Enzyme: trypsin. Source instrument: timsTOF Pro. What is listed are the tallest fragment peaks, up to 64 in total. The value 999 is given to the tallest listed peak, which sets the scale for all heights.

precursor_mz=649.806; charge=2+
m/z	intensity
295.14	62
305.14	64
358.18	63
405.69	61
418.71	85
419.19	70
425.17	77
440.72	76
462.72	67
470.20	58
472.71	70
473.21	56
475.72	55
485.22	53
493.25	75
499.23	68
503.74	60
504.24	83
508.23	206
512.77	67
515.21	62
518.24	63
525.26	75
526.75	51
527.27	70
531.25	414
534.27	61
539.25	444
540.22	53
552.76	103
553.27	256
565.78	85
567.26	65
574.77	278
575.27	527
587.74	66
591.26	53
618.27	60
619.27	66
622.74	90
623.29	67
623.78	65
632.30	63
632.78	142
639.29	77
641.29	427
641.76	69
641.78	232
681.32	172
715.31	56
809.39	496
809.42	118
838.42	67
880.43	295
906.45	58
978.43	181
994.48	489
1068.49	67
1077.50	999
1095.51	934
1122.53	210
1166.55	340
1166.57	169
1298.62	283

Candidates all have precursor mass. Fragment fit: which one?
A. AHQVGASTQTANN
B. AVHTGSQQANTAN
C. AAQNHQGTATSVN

Best fit: B

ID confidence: 99%
Peak assignments: 305.14 y3, 419.19 y4, 553.27 b6, 681.32 b7, 809.39 b8, 880.43 b9, 440.72 b9++, 994.48 b10, 1095.51 b11, 1166.55 b12, 473.21 y5-NH3, 1077.50 b11-H2O, 539.25 b11-H2O++, 574.77 b12-H2O++, 575.27 b12-NH3++, 641.29 p-NH3++